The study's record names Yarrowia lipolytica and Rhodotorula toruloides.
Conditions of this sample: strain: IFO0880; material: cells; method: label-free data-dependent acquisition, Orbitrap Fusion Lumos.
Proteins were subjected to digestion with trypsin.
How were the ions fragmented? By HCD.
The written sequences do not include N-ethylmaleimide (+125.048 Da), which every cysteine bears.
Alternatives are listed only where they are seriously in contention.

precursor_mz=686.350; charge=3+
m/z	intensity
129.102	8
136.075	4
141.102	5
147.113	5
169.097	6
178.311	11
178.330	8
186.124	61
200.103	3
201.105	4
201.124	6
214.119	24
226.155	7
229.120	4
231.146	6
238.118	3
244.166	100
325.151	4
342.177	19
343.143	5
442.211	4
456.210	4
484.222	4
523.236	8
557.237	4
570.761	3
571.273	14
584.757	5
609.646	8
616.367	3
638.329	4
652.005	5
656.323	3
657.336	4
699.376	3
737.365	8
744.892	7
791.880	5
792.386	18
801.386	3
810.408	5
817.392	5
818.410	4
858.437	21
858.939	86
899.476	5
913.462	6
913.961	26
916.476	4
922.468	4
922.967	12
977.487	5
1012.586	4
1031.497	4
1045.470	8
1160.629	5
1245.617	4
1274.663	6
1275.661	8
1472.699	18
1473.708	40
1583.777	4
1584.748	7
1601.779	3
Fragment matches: y1-H2O+ at 129.102; y1+ at 147.113; a2+ at 186.124; int. LS at 201.124; b2+ at 214.119; y2-H2O+ at 226.155; y2+ at 244.166; b3-NH3+ at 325.151; b3+ at 342.177; int. PMN at 343.143; int. PMNV at 442.211; y4-H2O+ at 456.210; int. PMNVD at 557.237; y5+ at 571.273; y15++ at 858.437; y8+ at 899.476; y16-H2O++ at 913.462; y16-NH3++ at 913.961; y16++ at 922.468; b9+ at 1045.470; y11+ at 1274.663; y11+ M+1 at 1275.661; y14-NH3+ at 1601.779
Leading candidate: NVQPMNVDFLSLKPDDPK (99%)
Modified residues: none; Formula: C91H145N23O29S; Theoretical neutral mass: 2056.0299 Da; Explained intensity: 50%; Neutral mass: 2056.028 Da; Residues whose order the peaks leave open: N1-V2, P4-V7, D8-F9, S11-K13, P14-D16